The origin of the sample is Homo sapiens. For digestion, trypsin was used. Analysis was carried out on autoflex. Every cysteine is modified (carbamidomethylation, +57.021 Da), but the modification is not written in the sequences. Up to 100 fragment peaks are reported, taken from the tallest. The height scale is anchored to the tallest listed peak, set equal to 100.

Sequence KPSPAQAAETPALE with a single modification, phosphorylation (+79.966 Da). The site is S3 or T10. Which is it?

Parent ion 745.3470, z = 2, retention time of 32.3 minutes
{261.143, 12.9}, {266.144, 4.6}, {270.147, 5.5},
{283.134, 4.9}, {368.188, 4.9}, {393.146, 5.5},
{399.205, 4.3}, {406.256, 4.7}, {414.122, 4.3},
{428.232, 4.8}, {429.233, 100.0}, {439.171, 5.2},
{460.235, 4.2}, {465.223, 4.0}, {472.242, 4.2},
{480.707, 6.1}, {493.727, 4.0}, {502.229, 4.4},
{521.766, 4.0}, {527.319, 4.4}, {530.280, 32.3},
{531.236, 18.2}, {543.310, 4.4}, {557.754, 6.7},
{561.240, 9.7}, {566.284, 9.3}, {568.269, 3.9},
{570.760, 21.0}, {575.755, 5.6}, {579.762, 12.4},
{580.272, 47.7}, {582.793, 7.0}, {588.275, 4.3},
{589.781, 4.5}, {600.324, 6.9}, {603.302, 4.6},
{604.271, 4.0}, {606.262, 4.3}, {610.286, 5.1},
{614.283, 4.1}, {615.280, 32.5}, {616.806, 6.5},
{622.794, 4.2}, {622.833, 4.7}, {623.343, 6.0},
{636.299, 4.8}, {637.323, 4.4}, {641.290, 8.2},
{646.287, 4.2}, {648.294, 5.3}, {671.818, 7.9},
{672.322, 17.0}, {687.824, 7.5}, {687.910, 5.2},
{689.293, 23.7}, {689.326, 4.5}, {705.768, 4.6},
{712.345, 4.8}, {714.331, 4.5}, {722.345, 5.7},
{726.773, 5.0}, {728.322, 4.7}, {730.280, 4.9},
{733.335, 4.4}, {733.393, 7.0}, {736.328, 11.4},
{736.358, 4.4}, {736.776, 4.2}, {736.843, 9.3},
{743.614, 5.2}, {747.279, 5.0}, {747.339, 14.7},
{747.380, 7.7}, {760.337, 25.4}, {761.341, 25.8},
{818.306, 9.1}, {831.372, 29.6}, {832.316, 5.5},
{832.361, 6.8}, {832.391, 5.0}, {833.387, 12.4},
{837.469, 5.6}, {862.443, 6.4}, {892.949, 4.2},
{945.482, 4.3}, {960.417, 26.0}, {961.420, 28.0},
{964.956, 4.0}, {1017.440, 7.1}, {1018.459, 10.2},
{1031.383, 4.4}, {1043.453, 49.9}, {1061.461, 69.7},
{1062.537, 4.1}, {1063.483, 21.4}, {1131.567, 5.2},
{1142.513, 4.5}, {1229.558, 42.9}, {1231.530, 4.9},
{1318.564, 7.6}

Site: S3. Peptide: KPS(ph)PAQAAETPALE. y5 at 530.280, b8 at 831.372 and b9 at 960.417: consistent with S3, not with T10.

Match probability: 99%
Identified fragments: 429.233 (y4) | 1061.461 (b10) | 1043.453 (b10-H2O) | 1229.558 (b12) | 615.280 (b12^2) | 530.280 (y5) | 831.372 (b8) | 961.420 (b9 iso1) | 960.417 (b9) | 760.337 (b7) | 689.293 (b6) | 570.760 (b11-H2O^2) | 531.236 (b10^2) | 261.143 (y2) | 579.762 (b11^2) | 561.240 (b5) | 671.818 (b13^2) | 733.393 (b8-H3PO4) | 862.443 (b9-H3PO4) | 480.707 (b9^2) | 1131.567 (b12-H3PO4) | 712.345 (y7-H2O) | 622.833 (b13-H3PO4^2) | 568.269 (internal PAQAAE)